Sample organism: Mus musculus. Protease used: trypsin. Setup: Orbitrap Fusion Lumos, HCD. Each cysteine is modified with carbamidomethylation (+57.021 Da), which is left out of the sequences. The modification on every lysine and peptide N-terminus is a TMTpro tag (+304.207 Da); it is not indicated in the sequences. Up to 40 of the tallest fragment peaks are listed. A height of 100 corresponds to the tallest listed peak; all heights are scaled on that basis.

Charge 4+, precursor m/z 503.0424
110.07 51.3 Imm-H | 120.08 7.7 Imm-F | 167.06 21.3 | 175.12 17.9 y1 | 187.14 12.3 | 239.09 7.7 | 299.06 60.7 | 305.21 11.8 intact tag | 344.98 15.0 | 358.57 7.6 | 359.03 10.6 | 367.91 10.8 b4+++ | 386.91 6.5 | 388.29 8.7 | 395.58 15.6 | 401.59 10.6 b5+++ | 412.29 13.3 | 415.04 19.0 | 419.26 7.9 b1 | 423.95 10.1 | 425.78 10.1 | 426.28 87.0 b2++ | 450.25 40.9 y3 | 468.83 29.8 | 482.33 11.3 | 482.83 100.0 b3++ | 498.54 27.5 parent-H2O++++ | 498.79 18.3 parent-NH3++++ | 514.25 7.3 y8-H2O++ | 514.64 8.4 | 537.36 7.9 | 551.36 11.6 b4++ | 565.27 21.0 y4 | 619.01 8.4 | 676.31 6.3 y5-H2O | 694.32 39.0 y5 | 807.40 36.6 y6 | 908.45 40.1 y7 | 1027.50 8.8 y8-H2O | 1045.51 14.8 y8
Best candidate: NKIHTLEDFQR
Assignment confidence: confident
Other contenders: none found
Modifications: only the fixed ones
Chemical formula: C77[13C]14H147N21[15N]4O25
Mass error: +2.7 ppm
Backbone bonds with an ion: 9 of 10
Protein: 3-hydroxyacyl-CoA dehydrogenase type-2 (Hsd17b10, O08756)
Location: 106-116
Taxon: Mus musculus